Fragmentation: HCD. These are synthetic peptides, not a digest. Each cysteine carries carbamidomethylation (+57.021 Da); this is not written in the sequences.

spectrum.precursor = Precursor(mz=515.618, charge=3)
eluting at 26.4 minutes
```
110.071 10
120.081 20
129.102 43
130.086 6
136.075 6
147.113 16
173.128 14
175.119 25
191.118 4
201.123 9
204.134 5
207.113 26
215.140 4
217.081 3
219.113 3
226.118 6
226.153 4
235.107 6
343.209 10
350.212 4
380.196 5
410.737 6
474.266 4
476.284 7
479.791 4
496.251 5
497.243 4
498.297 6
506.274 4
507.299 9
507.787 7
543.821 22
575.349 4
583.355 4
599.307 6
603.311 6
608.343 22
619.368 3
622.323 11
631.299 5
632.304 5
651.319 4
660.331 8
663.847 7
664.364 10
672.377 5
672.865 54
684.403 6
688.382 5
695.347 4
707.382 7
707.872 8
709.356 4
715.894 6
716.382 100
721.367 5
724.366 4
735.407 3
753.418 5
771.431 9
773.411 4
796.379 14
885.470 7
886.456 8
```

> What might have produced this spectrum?
LSEEQRVQVTSLR (firm, 99%)

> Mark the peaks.
mz,ion
175.119,y1
476.284,y4
575.349,y5
479.791,y8 2+
543.821,y9 2+
608.343,y10 2+
672.865,y11 2+
716.382,y12 2+
201.123,b2
707.872,y12-NH3 2+
173.128,a2
217.081,internal SE